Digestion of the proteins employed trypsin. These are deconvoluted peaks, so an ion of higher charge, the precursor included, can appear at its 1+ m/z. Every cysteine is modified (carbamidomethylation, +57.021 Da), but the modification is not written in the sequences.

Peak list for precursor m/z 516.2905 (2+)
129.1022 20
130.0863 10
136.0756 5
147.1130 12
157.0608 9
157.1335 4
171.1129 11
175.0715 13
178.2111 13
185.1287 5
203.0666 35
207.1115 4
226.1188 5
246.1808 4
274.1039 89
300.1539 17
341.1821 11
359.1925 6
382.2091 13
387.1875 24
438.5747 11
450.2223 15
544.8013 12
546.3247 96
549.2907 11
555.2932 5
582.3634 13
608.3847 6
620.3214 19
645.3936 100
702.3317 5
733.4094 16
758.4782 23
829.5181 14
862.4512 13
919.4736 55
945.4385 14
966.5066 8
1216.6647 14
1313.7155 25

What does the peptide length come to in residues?
A total of 11 residues.

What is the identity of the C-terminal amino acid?
Lysine, i.e. K.

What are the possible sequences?
SDALVGAATVK
Confidence: secure

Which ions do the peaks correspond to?
y1 at 147.1130 | y2 at 246.1808 | y6 at 546.3247 | y7 at 645.3936 | y8 at 758.4782 | y9 at 829.5181 | b2 at 203.0666 | b3 at 274.1039 | b4 at 387.1875 | y1-H2O at 129.1022 | y1-NH3 at 130.0863 | a2 at 175.0715 | a4 at 359.1925 | int. AL-CO at 157.1335 | int. AL at 185.1287 | int. DAL at 300.1539

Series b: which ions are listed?
b2, b3 and b4.

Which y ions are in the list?
y1, y2, y6, y7, y8 and y9.

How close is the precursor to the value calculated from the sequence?
By calculation the m/z is 516.2902, which means an error of +0.6 ppm.

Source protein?
Coiled-coil and C2 domain-containing protein 1-like isoform X1 (LOC113508184, A0A7E5X3I3, Trichoplusia ni), residues 796 to 806.